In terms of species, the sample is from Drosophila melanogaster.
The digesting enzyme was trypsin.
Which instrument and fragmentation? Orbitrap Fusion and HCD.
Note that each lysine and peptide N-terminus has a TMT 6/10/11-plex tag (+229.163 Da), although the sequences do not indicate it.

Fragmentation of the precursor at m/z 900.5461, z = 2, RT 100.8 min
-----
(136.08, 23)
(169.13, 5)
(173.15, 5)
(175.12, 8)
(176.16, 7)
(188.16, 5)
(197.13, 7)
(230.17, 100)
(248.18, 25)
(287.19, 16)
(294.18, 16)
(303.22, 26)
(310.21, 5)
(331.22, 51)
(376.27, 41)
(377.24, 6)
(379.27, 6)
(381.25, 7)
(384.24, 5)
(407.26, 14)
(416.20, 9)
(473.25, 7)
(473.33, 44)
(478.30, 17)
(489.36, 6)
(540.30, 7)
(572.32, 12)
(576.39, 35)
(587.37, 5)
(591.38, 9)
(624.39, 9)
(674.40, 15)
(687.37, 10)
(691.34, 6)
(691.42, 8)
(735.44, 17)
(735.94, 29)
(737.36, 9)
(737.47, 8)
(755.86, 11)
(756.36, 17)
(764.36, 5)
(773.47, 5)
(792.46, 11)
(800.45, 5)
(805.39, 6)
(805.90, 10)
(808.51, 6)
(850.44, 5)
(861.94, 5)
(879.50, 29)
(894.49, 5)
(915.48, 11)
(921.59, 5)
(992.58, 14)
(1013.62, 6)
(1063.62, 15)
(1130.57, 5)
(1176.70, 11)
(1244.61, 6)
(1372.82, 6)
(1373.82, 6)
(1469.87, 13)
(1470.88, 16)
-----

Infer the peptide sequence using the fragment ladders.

Neutral mass 1799.078 Da (precursor m/z 900.5461, 2+).

y ladder, read from the C-terminal end, beginning with water plus a proton (19.018):
y1 376.27: +357.25 = K(+229.16)
y2 489.36: +113.09 = L/I
y3 576.39: +87.03 = S
y4 691.42: +115.03 = D
y5 792.46: +101.04 = T
y6 879.50: +87.04 = S
y7 992.58: +113.08 = L/I
y8 1063.62: +71.04 = A
y9 1176.70: +113.08 = L/I
y11 1372.82: +196.12 = a gap that may be P + V (this step gives no order)
y12 1469.87: +97.05 = P
Mass difference, last y ion to MH+: 330.21 = T with the terminal +229.16

b series, reading in from the N-terminus, initial value a proton (1.007):
b1 331.22: +330.21 = T with the terminal +229.16
b? 624.39: +293.17 = a gap that may be H + R (this step gives no order)
b? 737.47: +113.08 = L/I
b? 808.51: +71.04 = A
b? 921.59: +113.08 = L/I

What the steps support is TP(196.12 Da)LALSTDSLK; they leave the rest open. Read L as L or I.

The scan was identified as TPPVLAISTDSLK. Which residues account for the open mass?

196.12 = PV (calculated 196.121)
Total: 1799.081 Da calculated, 1799.078 Da from the precursor.

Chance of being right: 0.99
What each peak is: y1 376.27; y2 489.36; y3 576.39; y4 691.42; y5 792.46; y6 879.50; y7 992.58; y8 1063.62; y9 1176.70; y11 1372.82; y12 1469.87; y12++ 735.44; b1 331.22; b4 624.39; b5 737.47; b6 808.51; b7 921.59; a1 303.22; int PPV 294.18; int PVL 310.21; int PVLA 381.25; int PPVL 407.26; int PPVLA 478.30; int PPVLAI 591.38; whole tag 230.17; y12++ iso1 735.94; y11 iso1 1373.82; y12 iso1 1470.88